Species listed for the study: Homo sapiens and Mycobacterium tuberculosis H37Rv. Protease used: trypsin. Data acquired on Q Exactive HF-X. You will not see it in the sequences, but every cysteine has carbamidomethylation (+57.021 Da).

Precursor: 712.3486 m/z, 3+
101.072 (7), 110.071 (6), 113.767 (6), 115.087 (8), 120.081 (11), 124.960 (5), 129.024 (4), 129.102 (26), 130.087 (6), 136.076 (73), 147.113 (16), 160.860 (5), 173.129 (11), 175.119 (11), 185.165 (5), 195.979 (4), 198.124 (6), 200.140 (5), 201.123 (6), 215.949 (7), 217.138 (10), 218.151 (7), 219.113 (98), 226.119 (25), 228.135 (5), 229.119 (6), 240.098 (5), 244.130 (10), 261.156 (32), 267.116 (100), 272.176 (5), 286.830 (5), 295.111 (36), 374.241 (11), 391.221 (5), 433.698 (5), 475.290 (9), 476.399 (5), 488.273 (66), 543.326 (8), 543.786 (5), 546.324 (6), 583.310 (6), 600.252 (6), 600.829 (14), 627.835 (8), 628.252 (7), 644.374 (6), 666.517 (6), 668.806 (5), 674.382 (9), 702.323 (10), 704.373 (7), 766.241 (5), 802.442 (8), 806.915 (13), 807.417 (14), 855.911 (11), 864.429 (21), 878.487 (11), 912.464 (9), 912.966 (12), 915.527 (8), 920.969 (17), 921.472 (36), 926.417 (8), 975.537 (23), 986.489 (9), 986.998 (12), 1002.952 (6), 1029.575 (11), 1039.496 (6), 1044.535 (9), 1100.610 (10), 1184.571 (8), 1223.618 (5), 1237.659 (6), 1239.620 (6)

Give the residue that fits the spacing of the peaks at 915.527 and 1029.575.
Spacing 114.048 -> asparagine (N), residue mass 114.043.

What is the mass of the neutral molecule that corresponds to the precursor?
Result 2134.024 Da; calc: (m/z − 1.00728) × 3.

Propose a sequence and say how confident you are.
YMIDFNNHANLQQATINK
Match probability: 0.99

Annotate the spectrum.
Q immonium	101.072
H immonium	110.071
F immonium	120.081
y1-H2O	129.102
y1-NH3	130.087
Y immonium	136.076
y1	147.113
internal NL-CO	200.140
internal ID-CO	201.123
internal NL	228.135
internal ID	229.119
y2-NH3	244.130
y2	261.156
a2	267.116
b2	295.111
y3	374.241
y4	475.290
y5	546.324
y6	674.382
y7	802.442
y14^2+	806.915
y14^2+ isotope	807.417
y15-NH3^2+	855.911
y15^2+	864.429
y16-NH3^2+	912.464
y16-NH3^2+ isotope	912.966
y8	915.527
y16^2+	920.969
y16^2+ isotope	921.472
y17^2+	986.489
y17^2+ isotope	986.998
y9	1029.575
y10	1100.610
y11	1237.659

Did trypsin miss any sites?
No.